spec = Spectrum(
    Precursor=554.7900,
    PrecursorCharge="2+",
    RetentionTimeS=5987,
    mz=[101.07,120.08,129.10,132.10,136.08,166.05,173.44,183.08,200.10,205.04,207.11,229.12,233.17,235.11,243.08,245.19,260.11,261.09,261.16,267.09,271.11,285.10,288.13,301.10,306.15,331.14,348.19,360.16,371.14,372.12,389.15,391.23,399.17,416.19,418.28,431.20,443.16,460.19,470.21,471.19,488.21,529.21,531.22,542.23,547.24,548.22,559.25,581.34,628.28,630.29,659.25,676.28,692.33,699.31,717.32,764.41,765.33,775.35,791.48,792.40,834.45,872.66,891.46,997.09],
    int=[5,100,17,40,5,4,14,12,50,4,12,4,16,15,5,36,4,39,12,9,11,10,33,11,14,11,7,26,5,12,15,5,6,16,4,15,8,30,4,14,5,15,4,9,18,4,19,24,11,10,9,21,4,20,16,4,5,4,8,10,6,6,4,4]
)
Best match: AQMEVASFLL
Certainty: firm, 99%
PTMs: none; Formula: C50H81N11O15S; Error: +1.8 ppm; Cleavages seen: 8 of 9; Protein match: Cell division cycle protein 20 homolog (CDC20, Q12834); Position in protein: 86-95; Species: Homo sapiens
Identified fragments:
120.08 → F immonium
200.10 → b2
132.10 → y1
261.09 → int(ME)
245.19 → y2
288.13 → int(ASF-H2O)
460.19 → b4
360.16 → int(MEV)
699.31 → b7-H2O
559.25 → b5
233.17 → int(FL-CO)
717.32 → b7
389.15 → int(QME)
235.11 → int(SF)
431.20 → int(MEVA)
306.15 → int(ASF)
207.11 → int(SF-CO)
183.08 → b2-NH3
261.16 → int(FL)
331.14 → b3
630.29 → b6
542.23 → b5-NH3
443.16 → b4-NH3
348.19 → int(SFL)
101.07 → Q immonium
371.14 → int(QME-H2O)
488.21 → int(QMEV)
243.08 → int(ME-H2O)
260.11 → int(QM)
229.12 → int(EV)
891.46 → y8-H2O

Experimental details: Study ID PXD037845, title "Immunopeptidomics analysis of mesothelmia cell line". The material is from Homo sapiens. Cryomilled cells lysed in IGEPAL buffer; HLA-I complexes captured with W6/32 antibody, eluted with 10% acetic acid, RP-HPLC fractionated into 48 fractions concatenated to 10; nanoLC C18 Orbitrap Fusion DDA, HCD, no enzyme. Take into account that no protease digestion was applied to these peptides. What were the spectra measured on? Orbitrap Fusion.